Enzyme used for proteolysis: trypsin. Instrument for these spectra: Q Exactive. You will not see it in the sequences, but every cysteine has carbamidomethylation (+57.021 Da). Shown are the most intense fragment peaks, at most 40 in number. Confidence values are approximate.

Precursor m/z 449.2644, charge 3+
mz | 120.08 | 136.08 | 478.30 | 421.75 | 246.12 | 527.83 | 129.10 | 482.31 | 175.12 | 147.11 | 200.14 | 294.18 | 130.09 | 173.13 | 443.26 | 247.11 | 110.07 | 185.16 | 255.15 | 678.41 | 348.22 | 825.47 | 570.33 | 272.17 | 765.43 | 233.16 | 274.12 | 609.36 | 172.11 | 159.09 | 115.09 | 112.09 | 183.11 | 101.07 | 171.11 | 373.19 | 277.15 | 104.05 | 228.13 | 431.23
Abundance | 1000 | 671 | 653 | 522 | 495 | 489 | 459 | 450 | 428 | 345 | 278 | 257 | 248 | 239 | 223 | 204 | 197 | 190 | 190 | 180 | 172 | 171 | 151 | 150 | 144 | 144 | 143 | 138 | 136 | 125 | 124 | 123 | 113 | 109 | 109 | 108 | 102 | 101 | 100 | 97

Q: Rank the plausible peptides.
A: QYVLFGRPLPR
Estimated confidence: 0.99
Other contenders: none

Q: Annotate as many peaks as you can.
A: a1 at 101.07; R-NH3 immonium at 112.09; F immonium at 120.08; Y immonium at 136.08; y1 at 175.12; y2-NH3 at 255.15; y2 at 272.17; b2-H2O at 274.12; y6++ at 348.22; b3-H2O at 373.19; y7++ at 421.75; precursor-H2O+++ at 443.26; y8++ at 478.30; y4 at 482.31; y9++ at 527.83; y10++ at 609.36; y6-NH3 at 678.41; y7-NH3 at 825.47

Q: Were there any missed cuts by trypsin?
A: None present.

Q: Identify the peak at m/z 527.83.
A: Peak at m/z 527.83, assigned y9++: the last 9 residues (VLFGRPLPR), charge 2+.

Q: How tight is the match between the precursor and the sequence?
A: Theoretical m/z = 449.2628, thus error = +3.5 ppm.

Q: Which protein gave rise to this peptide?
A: Uncharacterized protein (NCU03554, Q7RWQ3), residues 4 to 14.